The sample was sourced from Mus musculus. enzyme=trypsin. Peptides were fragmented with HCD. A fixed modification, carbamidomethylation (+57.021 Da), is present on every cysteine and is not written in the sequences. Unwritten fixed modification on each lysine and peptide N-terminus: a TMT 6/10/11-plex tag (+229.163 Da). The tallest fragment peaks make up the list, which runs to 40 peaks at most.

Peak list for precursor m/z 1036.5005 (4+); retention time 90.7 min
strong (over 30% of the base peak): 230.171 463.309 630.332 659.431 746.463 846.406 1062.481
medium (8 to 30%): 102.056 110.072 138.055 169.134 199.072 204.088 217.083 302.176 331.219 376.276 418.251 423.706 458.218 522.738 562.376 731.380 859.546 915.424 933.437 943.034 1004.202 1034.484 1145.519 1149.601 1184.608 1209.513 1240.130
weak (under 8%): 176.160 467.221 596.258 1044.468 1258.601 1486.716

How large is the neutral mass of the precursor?
Mass (neutral) 4141.973 Da, computed as (m/z − 1.00728) × 4.

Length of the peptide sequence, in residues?
Its length is 31 residues.

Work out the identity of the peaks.
E immonium (102.056), H immonium (110.072), internal DT-H2O (199.072), internal DT (217.083), cleaved tag (230.171), b1 (331.219), y1 (376.276), b2 (418.251), y2 (463.309), y3 (562.376), b4 (630.332), y4 (659.431), b5 (731.380), y5 (746.463), b6 (846.406), y6 (859.546), b7-H2O (915.424), b7 (933.437), a8 (1034.484), b8-H2O (1044.468), b8 (1062.481), b9-CH4SO (1145.519), y17++ (1149.601), b9 (1209.513), b10-CH4SO (1258.601), b12-CH4SO (1486.716)

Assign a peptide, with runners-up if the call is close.
TSPDTDSEM[+15.9949]LIDQS[+79.9663]PSDDKGHTEENLSPVSK
Match confidence: 90%
Next best: TSPDTDSEM[+15.9949]LIDQSPS[+79.9663]DDKGHTEENLSPVSK (prob. 5%)
The doubt is over which residue is modified.

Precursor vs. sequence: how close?
A theoretical m/z of 1036.4947 puts the error at +5.6 ppm.

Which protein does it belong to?
Soluble lamin-associated protein of 75 kDa (Fam169a, Q5XG69), residues 486 to 516.

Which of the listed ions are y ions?
y1, y2, y3, y4, y5, y6 and y17.

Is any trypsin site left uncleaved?
Count: 1. Location: after K19.